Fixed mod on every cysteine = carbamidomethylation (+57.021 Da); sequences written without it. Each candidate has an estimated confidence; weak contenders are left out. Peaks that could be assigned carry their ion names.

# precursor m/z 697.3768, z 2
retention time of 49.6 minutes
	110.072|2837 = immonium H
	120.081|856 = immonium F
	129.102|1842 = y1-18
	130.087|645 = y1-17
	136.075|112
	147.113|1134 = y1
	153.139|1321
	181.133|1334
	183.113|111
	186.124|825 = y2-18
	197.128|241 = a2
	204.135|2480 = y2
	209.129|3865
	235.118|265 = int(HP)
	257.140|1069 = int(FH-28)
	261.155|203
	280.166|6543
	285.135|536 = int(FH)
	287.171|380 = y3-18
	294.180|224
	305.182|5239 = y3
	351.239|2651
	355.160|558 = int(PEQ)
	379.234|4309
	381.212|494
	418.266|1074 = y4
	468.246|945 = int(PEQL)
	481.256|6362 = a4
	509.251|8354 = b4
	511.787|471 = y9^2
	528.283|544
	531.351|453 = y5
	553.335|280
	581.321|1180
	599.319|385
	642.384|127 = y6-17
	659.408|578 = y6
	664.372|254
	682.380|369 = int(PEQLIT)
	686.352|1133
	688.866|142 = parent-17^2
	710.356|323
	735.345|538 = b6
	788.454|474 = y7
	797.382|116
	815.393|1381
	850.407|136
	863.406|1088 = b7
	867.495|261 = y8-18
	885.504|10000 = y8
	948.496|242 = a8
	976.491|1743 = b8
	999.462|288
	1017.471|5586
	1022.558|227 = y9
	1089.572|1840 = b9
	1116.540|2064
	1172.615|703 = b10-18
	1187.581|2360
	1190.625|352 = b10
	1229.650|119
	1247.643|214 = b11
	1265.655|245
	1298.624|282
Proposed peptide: [Gln->pyro-Glu]-QLFHPEQLITGK
Certainty: 0.70
Other candidates: [Gln->pyro-Glu]-QIFHPEQLITGK (confidence 0.25)
Neutral mass: 1392.739 Da

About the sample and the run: Taxonomy: Homo sapiens. Proteins were subjected to digestion with trypsin. The technique used to fragment the peptides was HCD.